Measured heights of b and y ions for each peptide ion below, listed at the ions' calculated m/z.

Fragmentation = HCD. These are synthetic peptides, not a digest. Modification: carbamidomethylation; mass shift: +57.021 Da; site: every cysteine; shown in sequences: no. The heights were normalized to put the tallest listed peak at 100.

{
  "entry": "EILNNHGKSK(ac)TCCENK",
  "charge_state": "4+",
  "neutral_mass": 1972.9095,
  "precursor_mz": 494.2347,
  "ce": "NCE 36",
  "ms2": [[147.113, 73, "y1"], [261.156, 100, "y2"], [390.198, 20, "y3"], [464.212, 31, "y11^3"], [491.210, 20, "y7^2"], [502.226, 39, "y12^3"], [540.240, 52, "y13^3"], [550.229, 50, "y4"], [571.928, 8, "b14^3"], [577.935, 55, "y14^3"], [582.312, 10, "b10^2"], [598.774, 7, "y9^2"], [627.284, 64, "y10^2"], [695.814, 79, "y11^2"], [710.260, 48, "y5"], [752.835, 22, "y12^2"], [809.857, 23, "y13^2"], [811.307, 61, "y6"], [1068.445, 25, "y8"]]
}

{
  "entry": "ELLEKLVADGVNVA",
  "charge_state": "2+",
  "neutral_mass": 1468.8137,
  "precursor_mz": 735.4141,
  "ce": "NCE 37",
  "ms2": [[189.123, 38, "y2"], [243.134, 100, "b2"], [303.166, 7, "y3"], [356.218, 24, "b3"], [485.261, 26, "b4"], [534.800, 7, "b10^2"], [584.335, 21, "b11^2"], [613.356, 17, "b5"], [614.351, 5, "y12^2"], [726.440, 44, "b6"], [825.508, 30, "b7"], [896.545, 17, "b8"], [1011.572, 9, "b9"], [1068.594, 33, "b10"], [1167.662, 13, "b11"], [1281.705, 7, "b12"]]
}

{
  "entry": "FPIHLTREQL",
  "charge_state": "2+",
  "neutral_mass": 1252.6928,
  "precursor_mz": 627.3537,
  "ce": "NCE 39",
  "ms2": [[132.102, 9, "y1"], [245.128, 27, "b2"], [358.213, 2, "b3"], [448.751, 42, "y7^2"], [495.271, 3, "b4"], [505.293, 3, "y8^2"], [545.304, 6, "y4"], [553.819, 6, "y9^2"], [646.352, 64, "y5"], [759.436, 82, "y6"], [896.495, 100, "y7"], [1009.579, 41, "y8"], [1106.632, 9, "y9"]]
}

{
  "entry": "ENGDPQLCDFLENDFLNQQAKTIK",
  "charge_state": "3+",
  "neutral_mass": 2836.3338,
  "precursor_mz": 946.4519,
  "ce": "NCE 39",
  "ms2": [[147.113, 85, "y1"], [244.093, 33, "b2"], [260.197, 45, "y2"], [301.114, 9, "b3"], [361.245, 100, "y3"], [416.141, 18, "b4"], [465.772, 6, "y8^2"], [489.340, 82, "y4"], [513.194, 9, "b5"], [560.377, 79, "y5"], [595.848, 6, "y10^2"], [641.253, 15, "b6"], [688.435, 45, "y6"], [710.383, 3, "y12^2"], [754.337, 18, "b7"], [774.904, 3, "y13^2"], [816.494, 27, "y7"], [930.537, 76, "y8"], [1029.394, 6, "b9"], [1043.621, 36, "y9"], [1176.463, 3, "b10"], [1190.689, 27, "y10"], [1305.716, 18, "y11"], [1419.759, 21, "y12"], [1548.802, 12, "y13"], [1661.886, 6, "y14"]]
}

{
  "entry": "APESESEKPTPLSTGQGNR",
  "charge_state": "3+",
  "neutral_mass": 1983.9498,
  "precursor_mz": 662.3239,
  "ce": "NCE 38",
  "ms2": [[169.097, 29, "b2"], [175.119, 9, "y1"], [298.140, 10, "b3"], [346.183, 7, "y3"], [385.172, 4, "b4"], [465.244, 18, "y9^2"], [474.242, 7, "y4"], [514.214, 6, "b5"], [531.263, 30, "y5"], [564.294, 3, "y11^2"], [601.246, 2, "b6"], [628.341, 10, "y12^2"], [632.311, 30, "y6"], [719.343, 87, "y7"], [730.289, 4, "b7"], [736.379, 5, "y14^2"], [800.900, 2, "y15^2"], [832.427, 28, "y8"], [844.416, 12, "y16^2"], [858.384, 3, "b8"], [908.937, 11, "y17^2"], [929.480, 87, "y9"], [957.464, 3, "y18^2"], [1030.528, 9, "y10"], [1056.484, 3, "b10"], [1127.580, 100, "y11"], [1255.675, 6, "y12"], [1471.750, 1, "y14"]]
}

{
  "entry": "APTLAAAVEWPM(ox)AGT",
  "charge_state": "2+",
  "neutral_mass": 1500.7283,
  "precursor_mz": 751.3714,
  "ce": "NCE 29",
  "ms2": [[120.066, 7, "y1"], [169.097, 6, "b2"], [177.087, 3, "y2"], [248.124, 3, "y3"], [270.145, 11, "b3"], [383.229, 22, "b4"], [395.159, 5, "y4"], [454.266, 25, "b5"], [492.212, 100, "y5"], [525.303, 30, "b6"], [596.340, 29, "b7"], [678.292, 19, "y6"], [695.409, 20, "b8"], [824.451, 41, "b9"], [906.403, 2, "y8"], [1010.531, 29, "b10"], [1107.583, 4, "b11"], [1254.619, 2, "b12"]]
}

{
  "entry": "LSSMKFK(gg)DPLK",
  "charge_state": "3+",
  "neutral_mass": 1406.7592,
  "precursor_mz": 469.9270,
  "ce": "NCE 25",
  "ms2": [[147.113, 5, "y1"], [201.123, 11, "b2"], [357.250, 21, "y3"], [472.277, 2, "y4"], [495.293, 6, "y7^2"], [526.266, 2, "b8^2"], [560.813, 6, "y8^2"], [604.329, 63, "y9^2"], [647.845, 100, "y10^2"], [714.414, 3, "y5"], [861.483, 6, "y6"], [989.578, 2, "y7"], [1148.577, 1, "b9"]]
}

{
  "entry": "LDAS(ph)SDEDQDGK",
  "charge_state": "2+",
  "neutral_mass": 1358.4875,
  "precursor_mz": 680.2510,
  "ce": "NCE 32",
  "ms2": [[147.113, 7, "y1"], [204.134, 27, "y2"], [229.118, 100, "b2"], [300.155, 26, "b3"], [319.161, 15, "y3"], [447.220, 11, "y4"], [562.247, 22, "y5"], [566.195, 7, "y10^2"], [691.289, 15, "y6"], [1060.347, 7, "y9"], [1131.384, 19, "y10"], [1246.411, 11, "y11"]]
}

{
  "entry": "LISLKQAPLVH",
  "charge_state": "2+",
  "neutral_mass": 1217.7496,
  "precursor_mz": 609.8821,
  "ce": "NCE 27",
  "ms2": [[156.077, 100, "y1"], [227.175, 12, "b2"], [255.145, 22, "y2"], [314.207, 10, "b3"], [368.229, 3, "y3"], [396.740, 5, "y7^2"], [426.271, 2, "b8^2"], [427.292, 2, "b4"], [453.282, 5, "y8^2"], [465.282, 17, "y4"], [496.798, 39, "y9^2"], [536.319, 10, "y5"], [553.340, 10, "y10^2"], [555.386, 3, "b5"], [664.378, 15, "y6"], [683.445, 8, "b6"], [754.482, 15, "b7"], [792.473, 15, "y7"], [905.557, 5, "y8"], [964.619, 12, "b9"], [992.589, 31, "y9"], [1063.687, 34, "b10"]]
}